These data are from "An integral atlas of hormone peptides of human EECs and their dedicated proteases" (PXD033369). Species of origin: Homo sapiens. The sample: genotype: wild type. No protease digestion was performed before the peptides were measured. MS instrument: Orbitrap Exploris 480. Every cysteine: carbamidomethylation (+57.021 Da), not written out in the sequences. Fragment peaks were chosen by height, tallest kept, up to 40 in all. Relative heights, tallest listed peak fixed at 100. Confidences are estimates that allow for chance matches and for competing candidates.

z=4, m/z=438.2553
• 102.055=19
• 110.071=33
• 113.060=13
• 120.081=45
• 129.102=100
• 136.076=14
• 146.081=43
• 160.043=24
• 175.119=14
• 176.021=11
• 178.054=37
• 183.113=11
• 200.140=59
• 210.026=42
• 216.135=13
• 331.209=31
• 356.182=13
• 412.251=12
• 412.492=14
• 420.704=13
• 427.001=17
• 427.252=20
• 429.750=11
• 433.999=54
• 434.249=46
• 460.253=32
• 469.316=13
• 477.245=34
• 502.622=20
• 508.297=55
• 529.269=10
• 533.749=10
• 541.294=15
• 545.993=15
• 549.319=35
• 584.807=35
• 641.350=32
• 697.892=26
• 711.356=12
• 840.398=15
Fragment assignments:
175.119,y1 +R
331.209,y3 +GV
460.253,y4 +E
711.356,y6 +NH
356.182,y6++
840.398,y7 +E
420.704,y7++
477.245,y8++ +I
541.294,y9++ +K
584.807,y10++ +S
641.350,y11++ +I
697.892,y12++ +I
508.297,y13+++ +K
545.993,y14+++ +I
469.316,b4
200.140,a2
433.999,p-NH3++++
216.135,int(SK)
102.055,E immonium
110.071,H immonium
434.249,p-NH3++++ iso1
Sequences that fit:
#1 NIKIISKIENHEGVR	0.99
Precursor mass error: +1.4 ppm
Matched intensity: 54%
Backbone bonds with an ion: 12 of 14
Protein: Pyruvate kinase PKM (PKM, P14618)
Stretches of unproven order: N10-H11, G13-V14